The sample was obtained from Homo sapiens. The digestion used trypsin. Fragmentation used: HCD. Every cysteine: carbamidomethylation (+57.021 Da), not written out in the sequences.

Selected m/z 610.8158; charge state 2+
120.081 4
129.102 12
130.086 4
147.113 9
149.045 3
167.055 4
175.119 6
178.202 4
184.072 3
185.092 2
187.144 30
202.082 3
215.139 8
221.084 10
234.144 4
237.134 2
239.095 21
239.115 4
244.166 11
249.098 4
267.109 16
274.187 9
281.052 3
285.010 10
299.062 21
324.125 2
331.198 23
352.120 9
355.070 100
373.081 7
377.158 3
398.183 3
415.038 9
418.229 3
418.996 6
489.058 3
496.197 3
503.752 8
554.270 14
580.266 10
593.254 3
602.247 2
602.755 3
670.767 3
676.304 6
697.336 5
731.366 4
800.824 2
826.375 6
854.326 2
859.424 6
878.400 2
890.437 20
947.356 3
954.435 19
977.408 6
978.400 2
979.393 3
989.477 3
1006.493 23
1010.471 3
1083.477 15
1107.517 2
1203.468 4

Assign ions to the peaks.
immonium F at 120.081, y1-H2O at 129.102, y1-NH3 at 130.086, y1 at 147.113, a2 at 187.144, b2 at 215.139, y2 at 234.144, y3 at 331.198, y8 2+ at 503.752, y6 at 731.366, y7 at 859.424, b7 at 890.437, y8-NH3 at 989.477, y8 at 1006.493

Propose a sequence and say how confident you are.
TIFQERDPSK
Certainty: firm, 99%

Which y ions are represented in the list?
y1, y2, y3, y6, y7 and y8.

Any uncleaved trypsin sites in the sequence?
The chain stayed uncut after R6, which makes 1.